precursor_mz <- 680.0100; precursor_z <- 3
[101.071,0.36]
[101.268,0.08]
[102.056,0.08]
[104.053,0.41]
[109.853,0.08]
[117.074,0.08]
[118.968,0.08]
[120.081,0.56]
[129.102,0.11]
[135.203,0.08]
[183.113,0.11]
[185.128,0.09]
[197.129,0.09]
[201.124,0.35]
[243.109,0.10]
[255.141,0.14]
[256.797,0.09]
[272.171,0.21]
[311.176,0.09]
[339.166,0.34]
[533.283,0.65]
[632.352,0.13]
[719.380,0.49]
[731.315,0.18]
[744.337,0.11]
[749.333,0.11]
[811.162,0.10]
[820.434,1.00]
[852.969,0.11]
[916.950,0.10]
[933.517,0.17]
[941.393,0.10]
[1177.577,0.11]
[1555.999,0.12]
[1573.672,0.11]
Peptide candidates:
1. EVQMNFLNQLTSVFNPR at M+1, probability 45%
2. EVQMNFLN(deam)QLTSVFNPR, probability 30%
3. EVQMNFLNQ(deam)LTSVFNPR, probability 15%
Protein: E3 ubiquitin-protein ligase UBR4 (UBR4, Q5T4S7); Species: Homo sapiens; Precursor neutral mass: 2037.008 Da (M+1 peak)
Fragment annotation for the first candidate:
imm(Q): 101.071
a(1): 102.056
imm(M): 104.053
imm(F): 120.081
a(2): 201.124
internal NQ: 243.109
y(2)-NH3: 255.141
y(2): 272.171
b(3)-H2O: 339.166
y(4): 533.283
y(5): 632.352
y(6): 719.380
b(6)-H2O: 731.315
b(6): 749.333
y(7): 820.434
y(8): 933.517

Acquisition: Sample organism: Homo sapiens. Conditions of this sample: material: formalin-fixed paraffin-embedded tumor tissue; clinical group: diffuse large B-cell lymphoma; mixed: patient tumor and super-SILAC cell line standard; extract: tryptic peptides, strong anion exchange fractionation. The protein sample was treated with trypsin for digestion. MS2 fragmentation method: HCD.